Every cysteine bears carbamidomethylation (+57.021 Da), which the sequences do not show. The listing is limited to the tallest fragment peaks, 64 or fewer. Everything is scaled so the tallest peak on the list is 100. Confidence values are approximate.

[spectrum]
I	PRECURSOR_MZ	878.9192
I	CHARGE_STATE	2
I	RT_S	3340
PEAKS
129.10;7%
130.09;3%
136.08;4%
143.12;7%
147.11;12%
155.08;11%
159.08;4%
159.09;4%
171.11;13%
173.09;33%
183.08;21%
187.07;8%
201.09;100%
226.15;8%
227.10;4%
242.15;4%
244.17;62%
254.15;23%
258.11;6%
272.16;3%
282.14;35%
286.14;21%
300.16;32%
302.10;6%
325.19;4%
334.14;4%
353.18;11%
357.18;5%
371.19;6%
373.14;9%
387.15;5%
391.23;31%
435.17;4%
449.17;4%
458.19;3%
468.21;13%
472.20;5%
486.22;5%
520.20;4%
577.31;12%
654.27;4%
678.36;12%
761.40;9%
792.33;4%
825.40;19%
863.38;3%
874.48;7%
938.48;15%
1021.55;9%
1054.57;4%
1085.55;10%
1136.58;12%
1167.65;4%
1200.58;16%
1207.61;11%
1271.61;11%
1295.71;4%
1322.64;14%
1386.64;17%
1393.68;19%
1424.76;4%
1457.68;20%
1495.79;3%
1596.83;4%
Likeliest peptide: EAVADADFIM(+15.99)TWFPK (confident, 99%)
Elemental formula: C82H117N17O24S
Monoisotopic mass: 1755.8178 Da
Precursor error: +3.4 ppm
Intensity explained: 88%
Backbone bonds with an ion: 13 of 14
Taxon: Methanothermobacter thermautotrophicus
Measured neutral mass: 1755.824 Da
Order taken from the database: E1-A2
Assignments: 147.11: y1, 244.17: y2, 391.23: y3, 577.31: y4, 678.36: y5, 825.40: y6, 938.48: y7, 1085.55: y8, 1200.58: y9, 1271.61: y10, 1386.64: y11, 1457.68: y12, 201.09: b2, 300.16: b3, 371.19: b4, 486.22: b5, 129.10: y1-H2O, 130.09: y1-NH3, 226.15: y2-H2O, 761.40: y6-CH4SO, 874.48: y7-CH4SO, 1021.55: y8-CH4SO, 1136.58: y9-CH4SO, 1207.61: y10-CH4SO, 1322.64: y11-CH4SO, 1393.68: y12-CH4SO, 183.08: b2-H2O, 282.14: b3-H2O, 353.18: b4-H2O, 468.21: b5-H2O, 654.27: b7-H2O, 173.09: a2, 272.16: a3, 143.12: internal AV-CO, 159.08: internal AD-CO, 171.11: internal AV, 187.07: internal AD, 242.15: internal AVA, 258.11: internal ADA, 286.14: internal VAD, 302.10: internal DAD, 334.14: internal ADF, 357.18: internal AVAD, 373.14: internal ADAD, 435.17: internal M(+15.99)TW, 449.17: internal DADF, 159.09: W immonium

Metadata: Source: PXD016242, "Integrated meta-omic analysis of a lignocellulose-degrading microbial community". Peptides were generated by digestion with trypsin. Instrument: Q Exactive (fragmentation by HCD).